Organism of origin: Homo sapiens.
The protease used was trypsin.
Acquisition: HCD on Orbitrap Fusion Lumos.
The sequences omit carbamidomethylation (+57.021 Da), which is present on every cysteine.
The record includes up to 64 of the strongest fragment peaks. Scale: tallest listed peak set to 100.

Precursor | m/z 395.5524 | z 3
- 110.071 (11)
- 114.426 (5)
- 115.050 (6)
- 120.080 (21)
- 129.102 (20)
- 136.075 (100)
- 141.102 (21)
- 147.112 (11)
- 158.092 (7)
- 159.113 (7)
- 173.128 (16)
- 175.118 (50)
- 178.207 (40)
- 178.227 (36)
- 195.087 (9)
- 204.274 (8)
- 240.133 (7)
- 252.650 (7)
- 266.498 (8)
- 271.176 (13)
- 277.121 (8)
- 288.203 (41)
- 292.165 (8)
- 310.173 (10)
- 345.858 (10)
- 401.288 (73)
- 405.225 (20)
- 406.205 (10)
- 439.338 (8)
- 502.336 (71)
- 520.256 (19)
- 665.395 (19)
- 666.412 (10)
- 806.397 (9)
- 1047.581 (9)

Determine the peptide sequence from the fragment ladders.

Precursor (3+) at m/z 395.5524: neutral mass 1183.635 Da.

y-ion ladder, read starting at the C-terminus, from H2O plus a proton (19.018):
y1 175.118: +156.100 = R
y2 288.203: +113.085 = L/I
y3 401.288: +113.085 = L/I
y4 502.336: +101.048 = T
y5 665.395: +163.059 = Y
Final y -> MH+: 519.25 = a gap of unknown composition

Stepping through the b ions from the N-terminus, beginning from a proton (1.007):
b 406.205: +405.198 = a gap of unknown composition
b 520.256: +114.051 = N

Combined: <405.198>NYTLLR. These steps give only the mass of each gap. L is written for L/I.

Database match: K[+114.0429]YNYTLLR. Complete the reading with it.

K[+114.0429]Y accounts for the 405.198 gap (calc. 405.201).
The peptide's calculated mass is 1183.635 Da.

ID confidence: 0.99
Interpreted peaks: 136.075 immonium Y, 158.092 y1-NH3, 175.118 y1, 271.176 y2-NH3, 288.203 y2, 401.288 y3, 406.205 b2, 502.336 y4, 520.256 b3, 665.395 y5